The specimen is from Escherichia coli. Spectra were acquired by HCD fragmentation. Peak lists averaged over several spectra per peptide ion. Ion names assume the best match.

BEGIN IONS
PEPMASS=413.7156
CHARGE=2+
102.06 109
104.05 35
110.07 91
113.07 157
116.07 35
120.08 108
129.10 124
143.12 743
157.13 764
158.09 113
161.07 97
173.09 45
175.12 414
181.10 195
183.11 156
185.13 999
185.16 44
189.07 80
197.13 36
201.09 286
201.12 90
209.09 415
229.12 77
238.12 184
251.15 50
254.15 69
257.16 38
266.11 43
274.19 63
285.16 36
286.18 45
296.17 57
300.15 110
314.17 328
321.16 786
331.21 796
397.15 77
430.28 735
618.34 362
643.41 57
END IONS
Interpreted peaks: y_1 = 175.12, y_2 = 274.19, y_3 = 331.21, y_4 = 430.28, y_6 = 618.34, b_2 = 209.09, b_3 = 266.11, b_4 = 397.15, y_1-NH3 = 158.09, y_2-NH3 = 257.16, a_2 = 181.10, a_3 = 238.12, int(GM-CO) = 161.07, int(GM) = 189.07, M immonium = 104.05
Putative peptide: Q(pyro)PGMVGVR
Certainty: 99%
Elemental formula: C35H59N11O10S | Calculated monoisotopic mass: 825.4167 Da | Matched intensity: 40% | Taxon: Escherichia coli